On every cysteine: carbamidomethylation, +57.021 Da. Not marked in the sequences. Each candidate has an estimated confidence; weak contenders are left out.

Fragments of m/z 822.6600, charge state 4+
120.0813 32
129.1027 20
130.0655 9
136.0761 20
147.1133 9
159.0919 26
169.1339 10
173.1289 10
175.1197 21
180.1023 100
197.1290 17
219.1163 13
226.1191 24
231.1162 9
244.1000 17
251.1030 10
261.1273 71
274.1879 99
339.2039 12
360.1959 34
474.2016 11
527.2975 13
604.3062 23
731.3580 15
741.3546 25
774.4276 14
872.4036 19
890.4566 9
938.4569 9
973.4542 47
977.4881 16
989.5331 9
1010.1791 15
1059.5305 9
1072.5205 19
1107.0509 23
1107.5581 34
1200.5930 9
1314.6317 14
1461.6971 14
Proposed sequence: IM[+15.9949]VMENVNKPQLWNIFNQVTMHSQDVR, 99%
Modified residues: oxidation on M2
Elemental formula: C143H227N41O42S3
Calculated mass: 3286.6049 Da
Mass error: +1.8 ppm
Residues the ladder does not order: I1-M2, M4-K9, P10-I15, M21-H22, S23-D25
Peak identities: [(175.12, "y1 +R"), (274.19, "y2 +V"), (604.31, "y5 +SQD"), (872.40, "y7 +MH"), (973.45, "y8 +T"), (1072.52, "y9 +V"), (1200.59, "y10 +Q"), (1314.63, "y11 +N"), (1461.70, "y12 +F"), (731.36, "y12 2+"), (1107.05, "y18 2+"), (261.13, "b2 +IM[+15.9949]"), (360.20, "b3 +V"), (197.13, "b2-CH4SO"), (226.12, "internal PQ"), (231.12, "internal VM"), (339.20, "internal PQL"), (474.20, "internal VMEN"), (527.30, "internal LWNI"), (120.08, "immonium F"), (159.09, "immonium W"), (1107.56, "y18 2+ 13C")]

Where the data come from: The biological material was derived from Homo sapiens. Proteins were digested with trypsin. The data were collected using HCD fragmentation.